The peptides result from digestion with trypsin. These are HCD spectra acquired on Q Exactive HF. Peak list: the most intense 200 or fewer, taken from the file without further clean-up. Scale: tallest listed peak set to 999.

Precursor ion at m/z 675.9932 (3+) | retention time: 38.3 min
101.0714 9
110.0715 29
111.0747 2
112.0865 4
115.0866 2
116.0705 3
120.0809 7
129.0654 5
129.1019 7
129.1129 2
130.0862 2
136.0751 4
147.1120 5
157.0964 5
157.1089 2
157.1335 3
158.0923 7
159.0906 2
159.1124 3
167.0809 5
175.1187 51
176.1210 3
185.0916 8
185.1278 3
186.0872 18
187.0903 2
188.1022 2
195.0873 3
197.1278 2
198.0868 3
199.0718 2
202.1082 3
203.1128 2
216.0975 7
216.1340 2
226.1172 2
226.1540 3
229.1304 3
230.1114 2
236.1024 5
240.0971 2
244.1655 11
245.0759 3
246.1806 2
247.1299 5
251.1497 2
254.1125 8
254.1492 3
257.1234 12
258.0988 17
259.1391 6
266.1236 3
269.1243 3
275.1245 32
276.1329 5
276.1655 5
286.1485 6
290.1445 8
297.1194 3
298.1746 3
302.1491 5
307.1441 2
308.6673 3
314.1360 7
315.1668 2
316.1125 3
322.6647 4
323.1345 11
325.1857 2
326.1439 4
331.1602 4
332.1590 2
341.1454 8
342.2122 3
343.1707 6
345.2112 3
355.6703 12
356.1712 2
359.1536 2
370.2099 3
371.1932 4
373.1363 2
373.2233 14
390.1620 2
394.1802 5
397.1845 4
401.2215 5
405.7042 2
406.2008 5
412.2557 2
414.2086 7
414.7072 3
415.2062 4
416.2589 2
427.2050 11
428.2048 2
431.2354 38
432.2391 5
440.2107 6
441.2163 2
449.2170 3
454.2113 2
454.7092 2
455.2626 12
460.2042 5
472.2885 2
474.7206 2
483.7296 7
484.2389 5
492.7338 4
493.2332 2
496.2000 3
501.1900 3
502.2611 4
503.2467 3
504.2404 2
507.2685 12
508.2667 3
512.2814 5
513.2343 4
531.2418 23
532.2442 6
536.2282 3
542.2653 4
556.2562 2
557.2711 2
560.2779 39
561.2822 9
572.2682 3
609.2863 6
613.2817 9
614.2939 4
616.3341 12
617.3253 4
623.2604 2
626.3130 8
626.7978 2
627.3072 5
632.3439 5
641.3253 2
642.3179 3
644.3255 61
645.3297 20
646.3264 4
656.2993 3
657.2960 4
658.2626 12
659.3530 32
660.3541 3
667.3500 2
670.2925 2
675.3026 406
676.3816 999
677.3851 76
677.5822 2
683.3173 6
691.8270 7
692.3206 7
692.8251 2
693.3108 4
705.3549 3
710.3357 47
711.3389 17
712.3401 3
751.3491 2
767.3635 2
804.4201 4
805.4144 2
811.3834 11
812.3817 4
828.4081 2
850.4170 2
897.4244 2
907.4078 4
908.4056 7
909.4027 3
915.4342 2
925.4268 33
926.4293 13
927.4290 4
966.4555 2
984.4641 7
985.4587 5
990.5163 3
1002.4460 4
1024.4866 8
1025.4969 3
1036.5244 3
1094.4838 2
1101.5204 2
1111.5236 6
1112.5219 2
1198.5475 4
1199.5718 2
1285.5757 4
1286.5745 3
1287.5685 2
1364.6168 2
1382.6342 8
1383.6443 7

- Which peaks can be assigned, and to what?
  175.1187 = y(1) | 290.1445 = y(2) | 427.2050 = y(3) | 613.2817 = y(4) | 307.1441 = y(4)^2 | 710.3357 = y(5) | 355.6703 = y(5)^2 | 811.3834 = y(6) | 406.2008 = y(6)^2 | 925.4268 = y(7) | 1024.4866 = y(8) | 1111.5236 = y(9) | 1198.5475 = y(10) | 1285.5757 = y(11) | 1382.6342 = y(12) | 691.8270 = y(12)^2 | 275.1245 = b(2) | 195.0873 = b(4)^2 | 460.2042 = b(5) | 531.2418 = b(6) | 266.1236 = b(6)^2 | 644.3255 = b(7) | 322.6647 = b(7)^2 | 371.1932 = b(8)^2 | 828.4081 = b(9) | 915.4342 = b(10) | 157.1089 = y(1)-H2O | 158.0923 = y(1)-NH3 | 693.3108 = y(5)-NH3 | 397.1845 = y(6)-H2O^2 | 907.4078 = y(7)-H2O | 908.4056 = y(7)-NH3 | 454.2113 = y(7)-H2O^2 | 454.7092 = y(7)-NH3^2 | 504.2404 = y(8)-NH3^2 | 1094.4838 = y(9)-NH3 | 1364.6168 = y(12)-H2O | 683.3173 = y(12)-NH3^2 | 314.1360 = b(3)-H2O | 513.2343 = b(6)-H2O | 257.1234 = b(6)-H2O^2 | 626.3130 = b(7)-H2O | 405.7042 = b(9)-H2O^2 | 897.4244 = b(10)-H2O | 449.2170 = b(10)-H2O^2 | 984.4641 = b(11)-H2O | 492.7338 = b(11)-H2O^2 | 542.2653 = b(12)-H2O^2 | 247.1299 = a(2) | 503.2467 = a(6) | 616.3341 = a(7) | 101.0714 = int GA-CO | 129.0654 = int GA | 157.0964 = int PS-CO | 157.1335 = int AL-CO | 167.0809 = int PS-H2O | 185.0916 = int PS | 185.1278 = int AL | 186.0872 = int GGA | 188.1022 = int NT-CO | 198.0868 = int NT-H2O | 216.0975 = int NT | 298.1746 = int LPS | 315.1668 = int VNT | 359.1536 = int PSSS | 536.2282 = int PWHD | 572.2682 = int PSSSVN | 110.0715 = Imm-H | 112.0865 = Imm-R-NH3 | 129.1129 = Imm-R | 159.0906 = Imm-W | 111.0747 = Imm-H M+1 | 176.1210 = y(1) M+1 | 187.0903 = int GGA M+1 | 356.1712 = y(5)^2 M+1 | 428.2048 = y(3) M+1 | 493.2332 = b(11)-H2O^2 M+1 | 532.2442 = b(6) M+1 | 645.3297 = b(7) M+1 | 711.3389 = y(5) M+1 | 712.3401 = y(5) M+2 | 812.3817 = y(6) M+1 | 909.4027 = y(7)-NH3 M+1 | 926.4293 = y(7) M+1 | 927.4290 = y(7) M+2 | 985.4587 = b(11)-H2O M+1 | 1025.4969 = y(8) M+1 | 1112.5219 = y(9) M+1 | 1286.5745 = y(11) M+1 | 1287.5685 = y(11) M+2 | 1383.6443 = y(12) M+1

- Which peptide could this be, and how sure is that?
  HHGGAALPSSSVNTPWHDR [99%]

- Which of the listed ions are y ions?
  y1, y2, y3, y4, y5, y6, y7, y8, y9, y10, y11 and y12.

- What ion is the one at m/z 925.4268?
  The m/z 925.4268 peak is y(7), meaning the last 7 residues (NTPWHDR), charge 1+.

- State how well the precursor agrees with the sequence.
  The calculated value is m/z 675.9928, and the resulting error is +0.6 ppm.